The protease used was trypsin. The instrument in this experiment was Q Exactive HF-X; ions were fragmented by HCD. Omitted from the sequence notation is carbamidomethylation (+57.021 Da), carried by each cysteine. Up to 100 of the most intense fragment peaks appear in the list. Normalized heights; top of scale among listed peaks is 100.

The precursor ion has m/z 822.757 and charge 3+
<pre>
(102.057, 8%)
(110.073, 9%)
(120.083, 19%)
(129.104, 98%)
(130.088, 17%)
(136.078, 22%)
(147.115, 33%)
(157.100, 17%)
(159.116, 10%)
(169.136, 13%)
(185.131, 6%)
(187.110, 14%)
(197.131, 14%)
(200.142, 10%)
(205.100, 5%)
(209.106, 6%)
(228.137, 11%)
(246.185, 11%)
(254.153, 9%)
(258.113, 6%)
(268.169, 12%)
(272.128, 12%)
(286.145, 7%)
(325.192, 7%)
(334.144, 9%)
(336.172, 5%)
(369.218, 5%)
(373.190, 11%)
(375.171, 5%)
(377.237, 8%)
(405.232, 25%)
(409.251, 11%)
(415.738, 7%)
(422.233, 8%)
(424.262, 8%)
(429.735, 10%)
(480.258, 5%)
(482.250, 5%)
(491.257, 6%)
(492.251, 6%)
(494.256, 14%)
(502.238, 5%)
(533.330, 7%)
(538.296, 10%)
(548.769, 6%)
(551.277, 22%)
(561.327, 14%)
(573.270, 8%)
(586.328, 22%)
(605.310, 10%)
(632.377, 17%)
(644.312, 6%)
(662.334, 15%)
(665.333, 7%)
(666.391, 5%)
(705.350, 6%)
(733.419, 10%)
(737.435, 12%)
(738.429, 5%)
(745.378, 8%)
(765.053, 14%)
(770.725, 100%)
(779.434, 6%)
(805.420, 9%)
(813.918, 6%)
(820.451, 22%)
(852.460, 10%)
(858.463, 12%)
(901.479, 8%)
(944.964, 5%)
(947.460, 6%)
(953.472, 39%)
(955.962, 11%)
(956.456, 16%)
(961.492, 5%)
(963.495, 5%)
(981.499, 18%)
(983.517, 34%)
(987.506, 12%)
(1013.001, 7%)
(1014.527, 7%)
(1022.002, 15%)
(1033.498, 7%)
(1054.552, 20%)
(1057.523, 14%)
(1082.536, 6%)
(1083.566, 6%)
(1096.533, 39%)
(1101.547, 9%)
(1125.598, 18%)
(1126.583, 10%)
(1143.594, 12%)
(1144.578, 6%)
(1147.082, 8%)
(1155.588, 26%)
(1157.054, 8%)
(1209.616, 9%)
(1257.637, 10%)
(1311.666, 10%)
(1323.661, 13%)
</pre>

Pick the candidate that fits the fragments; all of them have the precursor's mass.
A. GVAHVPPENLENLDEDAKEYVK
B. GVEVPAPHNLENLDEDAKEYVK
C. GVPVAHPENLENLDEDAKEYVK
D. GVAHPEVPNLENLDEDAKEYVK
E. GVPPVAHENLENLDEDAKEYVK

C; GVPVAHPENLENLDEDAKEYVK.

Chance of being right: 99%
Peak annotations:
y20+++ 770.725
a2 129.104
y16++ 953.472
y9 1096.533
y1 147.115
y20++ 1155.588
PVAH internal 405.232
Imm-Y 136.078
y8 981.499
b2 157.100
y1-NH3 130.088
y17++ 1022.002
y11++ 662.334
b6 561.327
VP internal 197.131
y18++ 1057.523
VP-CO internal 169.136
y11 1323.661
y6 737.435
b11 1143.594
PVA internal 268.169
y2 246.185
y3 409.251
NL internal 228.137
b12 1257.637
AK internal 200.142
y7 852.460
y10++ 605.310
y4 538.296
b3 254.153
y10 1209.616
Imm-H 110.073
Imm-E 102.057
b5 424.262
y17-H2O++ 1013.001
a6 533.330
y9++ 548.769
AH internal 209.106
y8++ 491.257
AKEY internal 492.251
y8-H2O 963.495
y16-NH3++ 944.964
y5 666.391
y6++ 369.218
y8-H2O++ 482.250
Probably mixed in: SVFGEAAYSTPISSTK (2+, m/z 822.92): b2 187.110, y4 422.233, y7 733.419, y8 820.451, y9 983.517, y10 1054.552, y11 1125.598, y13 1311.666